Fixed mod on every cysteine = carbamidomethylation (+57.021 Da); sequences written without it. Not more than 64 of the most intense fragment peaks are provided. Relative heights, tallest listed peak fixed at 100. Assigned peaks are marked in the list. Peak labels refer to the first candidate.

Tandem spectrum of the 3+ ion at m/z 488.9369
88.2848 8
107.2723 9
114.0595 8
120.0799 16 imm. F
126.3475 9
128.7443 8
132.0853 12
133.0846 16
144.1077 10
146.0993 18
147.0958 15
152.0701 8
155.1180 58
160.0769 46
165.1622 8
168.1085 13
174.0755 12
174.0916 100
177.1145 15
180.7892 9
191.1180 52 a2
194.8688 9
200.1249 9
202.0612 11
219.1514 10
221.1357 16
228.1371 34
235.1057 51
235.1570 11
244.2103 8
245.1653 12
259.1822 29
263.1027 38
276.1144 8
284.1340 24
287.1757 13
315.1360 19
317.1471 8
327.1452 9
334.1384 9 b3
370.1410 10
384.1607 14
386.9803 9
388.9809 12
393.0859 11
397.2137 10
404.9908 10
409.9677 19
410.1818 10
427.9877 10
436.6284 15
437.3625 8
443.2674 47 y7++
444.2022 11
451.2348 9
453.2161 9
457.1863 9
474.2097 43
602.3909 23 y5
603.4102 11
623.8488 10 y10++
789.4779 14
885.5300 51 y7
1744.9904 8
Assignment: AFDFVPWISVKR
Estimated confidence: fairly high, 90%
PTMs: none
Calculated monoisotopic mass: 1463.7925 Da
Precursor mass error: -2.5 ppm
Matched intensity: 18%
Cleavages seen: 4 of 11
From protein: Uncharacterized protein (CHLRE_11g467757v5, A0A2K3D7X7)
Precursor neutral mass: 1463.789 Da
Order taken from the database: A1-F2, F4-V5, P6-W7, I8-R12

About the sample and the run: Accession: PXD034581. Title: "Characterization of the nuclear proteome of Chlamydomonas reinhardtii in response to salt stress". Sample origin: Chlamydomonas reinhardtii. The sample: strain: CC-503 cw92 mt+; material: cells; extract: nuclear proteins; medium: TAP medium; time: 24 h. Peptides were generated by digestion with trypsin. These spectra were measured on maXis.